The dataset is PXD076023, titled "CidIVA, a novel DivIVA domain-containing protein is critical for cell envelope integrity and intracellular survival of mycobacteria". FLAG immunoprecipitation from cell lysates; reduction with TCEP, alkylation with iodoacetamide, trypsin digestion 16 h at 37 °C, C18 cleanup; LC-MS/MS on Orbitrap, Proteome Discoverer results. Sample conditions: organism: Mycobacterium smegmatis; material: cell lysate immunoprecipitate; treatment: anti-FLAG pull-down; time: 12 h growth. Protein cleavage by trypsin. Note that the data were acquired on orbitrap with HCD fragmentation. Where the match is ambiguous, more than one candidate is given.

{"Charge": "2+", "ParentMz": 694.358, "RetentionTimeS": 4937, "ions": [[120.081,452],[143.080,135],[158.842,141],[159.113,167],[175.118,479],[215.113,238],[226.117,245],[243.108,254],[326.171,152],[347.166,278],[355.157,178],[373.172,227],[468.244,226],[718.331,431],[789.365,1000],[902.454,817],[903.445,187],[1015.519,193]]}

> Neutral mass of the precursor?
It comes to 1386.701 Da, via (m/z − 1.00728) × 2.

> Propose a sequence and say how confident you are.
AATELIAELEGDR
Chance of being right: 99%

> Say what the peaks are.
{"b2": 143.08, "y1": 175.12, "b3-18": 226.12, "y3": 347.17, "b4-18": 355.16, "b4": 373.17, "b5-18": 468.24, "y6": 718.33, "y7": 789.37, "y8": 902.45}

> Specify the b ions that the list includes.
b2 and b4.

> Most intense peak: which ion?
Assignment for m/z 789.365: y7, i.e. the last 7 residues (AELEGDR), charge 1+.